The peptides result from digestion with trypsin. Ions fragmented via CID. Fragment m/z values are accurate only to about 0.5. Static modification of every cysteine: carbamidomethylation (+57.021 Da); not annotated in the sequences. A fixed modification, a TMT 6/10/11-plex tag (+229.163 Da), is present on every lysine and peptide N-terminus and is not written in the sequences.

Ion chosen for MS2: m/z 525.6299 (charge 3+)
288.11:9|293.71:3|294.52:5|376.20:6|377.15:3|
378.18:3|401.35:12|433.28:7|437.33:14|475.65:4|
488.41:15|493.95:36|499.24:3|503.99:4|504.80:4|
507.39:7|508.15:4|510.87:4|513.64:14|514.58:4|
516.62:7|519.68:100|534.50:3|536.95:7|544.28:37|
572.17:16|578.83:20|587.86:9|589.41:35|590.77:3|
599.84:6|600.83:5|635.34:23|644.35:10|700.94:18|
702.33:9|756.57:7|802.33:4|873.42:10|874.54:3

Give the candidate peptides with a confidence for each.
{"EWGAEALTSLIR": 0.99}

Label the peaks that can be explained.
ion	m/z
y2	288.11
y3	401.35
b6++	437.33
y4	488.41
b7++	493.95
prec-H2O+++	519.68
b8++	544.28
b9-H2O++	578.83
b9++	587.86
y5	589.41
b10-H2O++	635.34
b10++	644.35
b11++	700.94
y6	702.33
b5	802.33
b6	873.42
b6 isotope	874.54